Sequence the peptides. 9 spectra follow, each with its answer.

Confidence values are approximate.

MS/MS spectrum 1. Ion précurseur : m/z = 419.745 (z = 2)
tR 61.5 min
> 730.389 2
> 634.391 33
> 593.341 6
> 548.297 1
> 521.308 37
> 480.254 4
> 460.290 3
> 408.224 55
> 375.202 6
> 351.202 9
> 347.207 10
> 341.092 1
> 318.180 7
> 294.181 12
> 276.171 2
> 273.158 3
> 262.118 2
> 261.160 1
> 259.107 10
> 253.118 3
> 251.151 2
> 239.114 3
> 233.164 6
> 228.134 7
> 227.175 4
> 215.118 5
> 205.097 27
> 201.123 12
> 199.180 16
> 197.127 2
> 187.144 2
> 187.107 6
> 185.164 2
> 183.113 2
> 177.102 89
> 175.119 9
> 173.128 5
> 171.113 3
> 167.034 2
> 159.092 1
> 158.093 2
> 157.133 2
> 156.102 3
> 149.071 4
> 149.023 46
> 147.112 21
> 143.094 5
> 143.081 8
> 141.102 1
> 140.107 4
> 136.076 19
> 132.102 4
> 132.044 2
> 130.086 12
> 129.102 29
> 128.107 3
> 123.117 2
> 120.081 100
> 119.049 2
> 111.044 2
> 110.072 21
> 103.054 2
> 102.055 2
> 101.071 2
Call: GFLIGGFK
Match probability: 99%
Bonds covered: 6 of 7
Fragment matches: [(120.081, "immonium F"), (129.102, "y1-H2O"), (130.086, "y1-NH3"), (147.112, "y1"), (171.113, "int. IG"), (177.102, "a2"), (199.180, "int. LI-CO"), (205.097, "b2"), (227.175, "int. LI"), (228.134, "int. IGG"), (261.160, "y5++"), (262.118, "int. GGF"), (276.171, "y2-H2O"), (294.181, "y2"), (318.180, "b3"), (351.202, "y3"), (375.202, "int. IGGF"), (408.224, "y4"), (521.308, "y5"), (634.391, "y6")]

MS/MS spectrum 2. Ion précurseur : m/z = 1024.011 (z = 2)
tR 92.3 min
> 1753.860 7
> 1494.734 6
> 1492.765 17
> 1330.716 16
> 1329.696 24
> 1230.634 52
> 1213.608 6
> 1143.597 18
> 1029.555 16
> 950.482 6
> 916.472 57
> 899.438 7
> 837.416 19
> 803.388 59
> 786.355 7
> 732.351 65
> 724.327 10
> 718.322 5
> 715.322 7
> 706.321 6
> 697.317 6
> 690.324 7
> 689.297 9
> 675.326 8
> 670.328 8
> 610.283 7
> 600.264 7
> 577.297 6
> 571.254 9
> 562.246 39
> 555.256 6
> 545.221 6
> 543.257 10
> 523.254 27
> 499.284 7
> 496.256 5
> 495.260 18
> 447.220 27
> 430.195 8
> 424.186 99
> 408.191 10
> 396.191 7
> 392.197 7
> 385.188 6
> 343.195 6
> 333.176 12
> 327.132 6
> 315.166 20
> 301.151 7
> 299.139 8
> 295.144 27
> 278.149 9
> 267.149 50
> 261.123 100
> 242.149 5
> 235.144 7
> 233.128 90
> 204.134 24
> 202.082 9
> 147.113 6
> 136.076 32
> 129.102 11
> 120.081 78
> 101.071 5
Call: FFPYYVSNILAGIDNEGK
Match probability: 99%
Bonds covered: 17 of 17
Fragment matches: [(120.081, "immonium F"), (129.102, "y1-H2O"), (136.076, "immonium Y"), (147.113, "y1"), (202.082, "int. SN"), (204.134, "y2"), (233.128, "int. PY-CO"), (242.149, "int. LAG"), (261.123, "int. PY"), (267.149, "a2"), (295.144, "b2"), (299.139, "int. YY-CO"), (301.151, "int. VSN"), (315.166, "y3-H2O"), (327.132, "int. YY"), (333.176, "y3"), (392.197, "b3"), (408.191, "int. FPY"), (424.186, "int. PYY"), (430.195, "y4-NH3"), (447.220, "y4"), (523.254, "int. PYYV"), (545.221, "y5-NH3"), (555.256, "b4"), (562.246, "y5"), (571.254, "int. FPYY"), (610.283, "int. PYYVS"), (675.326, "y6"), (690.324, "a5"), (715.322, "y7-NH3"), (718.322, "b5"), (724.327, "int. PYYVSN"), (732.351, "y7"), (786.355, "y8-NH3"), (803.388, "y8"), (899.438, "y9-NH3"), (916.472, "y9"), (950.482, "y17++"), (1029.555, "y10"), (1143.597, "y11"), (1213.608, "y12-NH3"), (1230.634, "y12"), (1329.696, "y13"), (1492.765, "y14")]

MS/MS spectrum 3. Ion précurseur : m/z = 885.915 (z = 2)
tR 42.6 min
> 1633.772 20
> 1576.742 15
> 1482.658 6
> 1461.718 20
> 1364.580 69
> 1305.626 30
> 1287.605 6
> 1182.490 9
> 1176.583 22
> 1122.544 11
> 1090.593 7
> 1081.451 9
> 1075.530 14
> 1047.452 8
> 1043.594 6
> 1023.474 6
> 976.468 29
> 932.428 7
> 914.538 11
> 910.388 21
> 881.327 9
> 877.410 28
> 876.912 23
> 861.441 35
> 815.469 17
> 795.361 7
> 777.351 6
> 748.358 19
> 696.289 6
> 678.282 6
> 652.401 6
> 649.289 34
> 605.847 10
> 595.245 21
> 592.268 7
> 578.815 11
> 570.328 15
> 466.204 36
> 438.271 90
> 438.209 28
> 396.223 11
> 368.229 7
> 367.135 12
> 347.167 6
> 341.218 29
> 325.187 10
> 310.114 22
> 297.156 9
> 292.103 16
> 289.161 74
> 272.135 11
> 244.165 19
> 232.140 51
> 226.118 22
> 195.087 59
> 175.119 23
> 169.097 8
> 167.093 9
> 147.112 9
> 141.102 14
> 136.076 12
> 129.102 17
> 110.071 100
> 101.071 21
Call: HGDGVETVDLVGSTDNR
Match probability: 99%
Bonds covered: 14 of 16
Fragment matches: [(110.071, "immonium H"), (167.093, "a2"), (175.119, "y1"), (195.087, "b2"), (272.135, "y2-NH3"), (289.161, "y2"), (292.103, "b3-H2O"), (310.114, "b3"), (367.135, "b4"), (438.209, "a5"), (466.204, "b5"), (592.268, "y5"), (595.245, "b6"), (649.289, "y6"), (678.282, "b7-H2O"), (696.289, "b7"), (748.358, "y7"), (777.351, "b8-H2O"), (795.361, "b8"), (861.441, "y8"), (876.912, "prec-H2O++"), (877.410, "prec-H2O++ iso1"), (910.388, "b9"), (976.468, "y9"), (1023.474, "b10"), (1075.530, "y10"), (1122.544, "b11"), (1176.583, "y11"), (1287.605, "y12-H2O"), (1305.626, "y12"), (1461.718, "y14"), (1482.658, "b15"), (1576.742, "y15"), (1633.772, "y16")]

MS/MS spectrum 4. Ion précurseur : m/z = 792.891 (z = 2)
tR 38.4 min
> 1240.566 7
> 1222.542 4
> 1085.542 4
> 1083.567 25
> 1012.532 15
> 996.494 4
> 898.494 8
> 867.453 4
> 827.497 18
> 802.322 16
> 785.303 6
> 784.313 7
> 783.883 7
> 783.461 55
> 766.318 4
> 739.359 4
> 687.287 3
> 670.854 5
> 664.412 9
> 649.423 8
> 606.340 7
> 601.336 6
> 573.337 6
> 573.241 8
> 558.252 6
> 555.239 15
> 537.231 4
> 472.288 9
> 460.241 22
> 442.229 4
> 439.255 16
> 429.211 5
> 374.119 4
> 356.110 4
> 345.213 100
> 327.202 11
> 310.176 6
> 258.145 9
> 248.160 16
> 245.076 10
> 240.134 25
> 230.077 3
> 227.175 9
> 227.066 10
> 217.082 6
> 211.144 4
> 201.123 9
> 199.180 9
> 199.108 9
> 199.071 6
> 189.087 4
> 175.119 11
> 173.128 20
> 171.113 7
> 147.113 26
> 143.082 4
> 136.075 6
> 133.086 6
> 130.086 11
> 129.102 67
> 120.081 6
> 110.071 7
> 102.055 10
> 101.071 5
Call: EDEKANDPLLDPTK
Match probability: 99%
Bonds covered: 10 of 13
Fragment matches: [(102.055, "a1"), (129.102, "y1-H2O"), (130.086, "y1-NH3"), (147.113, "y1"), (171.113, "int. PT-CO"), (199.108, "int. PT"), (199.180, "int. LL-CO"), (211.144, "int. PL"), (217.082, "a2"), (227.066, "b2-H2O"), (227.175, "int. LL"), (230.077, "int. ND"), (240.134, "int. EK-H2O"), (245.076, "b2"), (248.160, "y2"), (258.145, "int. EK"), (327.202, "y3-H2O"), (345.213, "y3"), (356.110, "b3-H2O"), (374.119, "b3"), (429.211, "int. KAND"), (439.255, "int. DPLL"), (442.229, "y4-H2O"), (460.241, "y4"), (555.239, "b5-H2O"), (606.340, "y11++"), (670.854, "y12++"), (687.287, "b6"), (783.461, "y7"), (783.883, "prec-H2O++"), (784.313, "b7-H2O"), (785.303, "b7-NH3"), (802.322, "b7"), (898.494, "y8"), (1012.532, "y9"), (1083.567, "y10"), (1240.566, "b11")]

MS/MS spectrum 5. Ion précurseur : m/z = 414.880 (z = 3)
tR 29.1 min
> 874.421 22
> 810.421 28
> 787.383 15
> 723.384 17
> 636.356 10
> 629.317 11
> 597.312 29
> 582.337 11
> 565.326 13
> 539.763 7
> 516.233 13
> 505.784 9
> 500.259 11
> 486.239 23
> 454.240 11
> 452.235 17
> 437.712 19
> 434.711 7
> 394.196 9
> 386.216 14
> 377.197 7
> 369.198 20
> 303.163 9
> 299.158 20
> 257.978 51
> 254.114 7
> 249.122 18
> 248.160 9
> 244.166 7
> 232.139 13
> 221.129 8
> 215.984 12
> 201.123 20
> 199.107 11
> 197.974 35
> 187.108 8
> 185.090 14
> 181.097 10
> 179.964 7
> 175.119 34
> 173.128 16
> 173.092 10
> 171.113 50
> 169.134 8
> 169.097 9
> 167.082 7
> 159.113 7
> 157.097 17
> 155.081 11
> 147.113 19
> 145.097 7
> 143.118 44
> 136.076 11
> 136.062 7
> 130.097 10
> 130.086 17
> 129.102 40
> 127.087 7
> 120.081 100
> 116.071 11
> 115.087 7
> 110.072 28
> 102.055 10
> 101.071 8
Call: VATPSSALM[+15.9949]HGR
Match probability: 99%
Bonds covered: 9 of 11
Fragment matches: [(110.072, "immonium H"), (143.118, "a2"), (171.113, "b2"), (175.119, "y1"), (232.139, "y2"), (244.166, "a3"), (369.198, "y3"), (394.196, "y7++"), (437.712, "y8++"), (452.235, "y4-CH4SO"), (454.240, "y9-CH4SO++"), (486.239, "y9++"), (516.233, "y4"), (629.317, "y5"), (636.356, "y6-CH4SO"), (723.384, "y7-CH4SO"), (787.383, "y7"), (810.421, "y8-CH4SO")]

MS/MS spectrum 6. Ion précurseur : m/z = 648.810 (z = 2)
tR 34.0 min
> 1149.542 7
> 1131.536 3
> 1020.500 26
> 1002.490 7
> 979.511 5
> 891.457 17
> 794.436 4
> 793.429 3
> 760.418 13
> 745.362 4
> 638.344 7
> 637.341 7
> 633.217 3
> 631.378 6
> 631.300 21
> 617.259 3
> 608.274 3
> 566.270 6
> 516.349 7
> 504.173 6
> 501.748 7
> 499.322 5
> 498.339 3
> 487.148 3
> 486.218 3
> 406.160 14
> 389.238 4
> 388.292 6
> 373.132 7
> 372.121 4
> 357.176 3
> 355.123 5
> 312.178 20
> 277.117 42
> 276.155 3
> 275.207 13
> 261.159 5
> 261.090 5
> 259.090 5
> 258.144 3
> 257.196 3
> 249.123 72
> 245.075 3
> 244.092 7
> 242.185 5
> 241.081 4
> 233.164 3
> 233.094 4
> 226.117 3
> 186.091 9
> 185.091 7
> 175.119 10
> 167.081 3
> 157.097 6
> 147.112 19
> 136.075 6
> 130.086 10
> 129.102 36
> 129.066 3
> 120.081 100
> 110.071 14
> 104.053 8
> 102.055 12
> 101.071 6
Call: FEEMEDQLKK
Match probability: 99%
Bonds covered: 9 of 9
Fragment matches: [(101.071, "immonium Q"), (102.055, "immonium E"), (104.053, "immonium M"), (120.081, "immonium F"), (129.102, "y1-H2O"), (130.086, "y1-NH3"), (147.112, "y1"), (233.094, "int. EM-CO"), (241.081, "int. EE-H2O"), (242.185, "int. LK"), (244.092, "int. DQ"), (245.075, "int. ED"), (249.123, "a2"), (257.196, "y2-H2O"), (259.090, "int. EE"), (261.090, "int. EM"), (275.207, "y2"), (277.117, "b2"), (355.123, "int. EDQ-H2O"), (357.176, "int. DQL"), (373.132, "int. EDQ"), (388.292, "y3"), (406.160, "b3"), (486.218, "int. EDQL"), (498.339, "y4-H2O"), (499.322, "y4-NH3"), (501.748, "y8-H2O++"), (504.173, "int. MEDQ"), (516.349, "y4"), (566.270, "y9-H2O++"), (631.378, "y5"), (760.418, "y6"), (891.457, "y7"), (1002.490, "y8-H2O"), (1020.500, "y8"), (1131.536, "y9-H2O"), (1149.542, "y9")]

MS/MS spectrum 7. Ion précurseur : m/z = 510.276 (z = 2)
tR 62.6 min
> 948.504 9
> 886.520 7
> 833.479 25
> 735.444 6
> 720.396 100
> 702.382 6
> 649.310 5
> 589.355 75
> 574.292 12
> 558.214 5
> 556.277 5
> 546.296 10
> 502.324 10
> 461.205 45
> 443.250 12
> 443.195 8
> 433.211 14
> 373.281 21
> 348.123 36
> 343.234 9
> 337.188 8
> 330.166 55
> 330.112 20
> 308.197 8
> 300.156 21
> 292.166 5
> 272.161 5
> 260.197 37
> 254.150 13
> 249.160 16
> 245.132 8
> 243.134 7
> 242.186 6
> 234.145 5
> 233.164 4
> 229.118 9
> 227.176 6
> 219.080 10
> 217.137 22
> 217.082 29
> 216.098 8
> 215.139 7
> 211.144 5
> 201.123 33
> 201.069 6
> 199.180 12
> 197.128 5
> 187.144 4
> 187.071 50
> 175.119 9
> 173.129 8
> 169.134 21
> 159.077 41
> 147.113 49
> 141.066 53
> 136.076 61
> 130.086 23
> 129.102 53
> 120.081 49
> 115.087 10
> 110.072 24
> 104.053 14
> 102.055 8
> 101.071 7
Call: ADIMSELIK
Match probability: 99%
Bonds covered: 8 of 8
Fragment matches: [(102.055, "immonium E"), (104.053, "immonium M"), (129.102, "y1-H2O"), (130.086, "y1-NH3"), (147.113, "y1"), (159.077, "a2"), (187.071, "b2"), (242.186, "y2-H2O"), (260.197, "y2"), (272.161, "a3"), (300.156, "b3"), (330.112, "int. MSE-H2O"), (330.166, "int. SEL"), (348.123, "int. MSE"), (373.281, "y3"), (443.250, "int. SELI"), (461.205, "int. IMSE"), (502.324, "y4"), (589.355, "y5"), (702.382, "y6-H2O"), (720.396, "y6"), (833.479, "y7"), (948.504, "y8")]

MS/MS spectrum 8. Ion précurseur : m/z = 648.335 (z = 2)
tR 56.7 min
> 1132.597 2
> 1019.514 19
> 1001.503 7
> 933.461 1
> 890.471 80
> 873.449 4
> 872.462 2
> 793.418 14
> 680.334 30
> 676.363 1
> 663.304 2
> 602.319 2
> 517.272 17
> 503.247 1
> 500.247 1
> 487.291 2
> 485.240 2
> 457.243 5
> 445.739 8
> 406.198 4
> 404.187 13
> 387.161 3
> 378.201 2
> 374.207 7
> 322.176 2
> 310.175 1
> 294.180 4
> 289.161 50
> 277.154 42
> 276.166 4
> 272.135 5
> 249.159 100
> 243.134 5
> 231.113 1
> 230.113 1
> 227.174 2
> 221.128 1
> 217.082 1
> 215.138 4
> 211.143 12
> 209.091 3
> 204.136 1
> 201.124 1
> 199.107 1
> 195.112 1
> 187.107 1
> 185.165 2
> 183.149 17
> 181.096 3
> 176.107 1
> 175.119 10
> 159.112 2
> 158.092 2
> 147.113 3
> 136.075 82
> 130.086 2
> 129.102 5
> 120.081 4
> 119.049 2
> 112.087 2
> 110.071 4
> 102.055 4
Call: YLEPLYIDNR
Match probability: 99%
Bonds covered: 9 of 9
Fragment matches: [(102.055, "immonium E"), (112.087, "immonium R-NH3"), (136.075, "immonium Y"), (158.092, "y1-NH3"), (175.119, "y1"), (183.149, "int. PL-CO"), (211.143, "int. PL"), (215.138, "int. LE-CO"), (243.134, "int. LE"), (249.159, "a2"), (272.135, "y2-NH3"), (277.154, "b2"), (289.161, "y2"), (374.207, "int. PLY"), (378.201, "a3"), (387.161, "y3-NH3"), (404.187, "y3"), (406.198, "b3"), (445.739, "y7++"), (485.240, "b4-H2O"), (487.291, "int. PLYI"), (500.247, "y4-NH3"), (503.247, "b4"), (517.272, "y4"), (602.319, "int. PLYID"), (663.304, "y5-NH3"), (680.334, "y5"), (793.418, "y6"), (872.462, "y7-H2O"), (873.449, "y7-NH3"), (890.471, "y7"), (1001.503, "y8-H2O"), (1019.514, "y8"), (1132.597, "y9")]

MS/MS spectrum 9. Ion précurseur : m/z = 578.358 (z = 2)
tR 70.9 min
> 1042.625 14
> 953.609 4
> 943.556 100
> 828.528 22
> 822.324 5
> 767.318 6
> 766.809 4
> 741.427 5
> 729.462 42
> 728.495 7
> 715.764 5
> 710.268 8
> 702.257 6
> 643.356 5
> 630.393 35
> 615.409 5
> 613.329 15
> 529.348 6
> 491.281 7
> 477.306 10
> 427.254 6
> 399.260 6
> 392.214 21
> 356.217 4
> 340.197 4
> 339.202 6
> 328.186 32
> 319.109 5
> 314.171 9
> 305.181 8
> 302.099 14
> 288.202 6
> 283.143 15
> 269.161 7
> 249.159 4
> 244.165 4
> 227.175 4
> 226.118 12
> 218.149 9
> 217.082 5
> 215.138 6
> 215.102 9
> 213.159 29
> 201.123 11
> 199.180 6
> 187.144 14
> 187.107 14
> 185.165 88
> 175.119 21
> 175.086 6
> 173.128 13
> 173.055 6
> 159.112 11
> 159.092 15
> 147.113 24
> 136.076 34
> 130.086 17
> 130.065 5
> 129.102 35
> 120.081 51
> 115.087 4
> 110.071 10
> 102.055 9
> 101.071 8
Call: IVDVVTQLLR
Match probability: 99%
Bonds covered: 8 of 9
Fragment matches: [(101.071, "immonium Q"), (173.128, "int. VT-CO"), (175.119, "y1"), (185.165, "a2"), (187.107, "int. VD-CO"), (199.180, "int. LL-CO"), (201.123, "int. VT"), (213.159, "b2"), (215.102, "int. VD"), (227.175, "int. LL"), (288.202, "y2"), (314.171, "int. VDV"), (328.186, "b3"), (399.260, "a4"), (427.254, "b4"), (529.348, "y4"), (630.393, "y5"), (729.462, "y6"), (828.528, "y7"), (943.556, "y8"), (1042.625, "y9")]

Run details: Material from Drosophila melanogaster was analysed. Proteolysis: trypsin. Acquisition details: instrument Q Exactive, fragmentation HCD.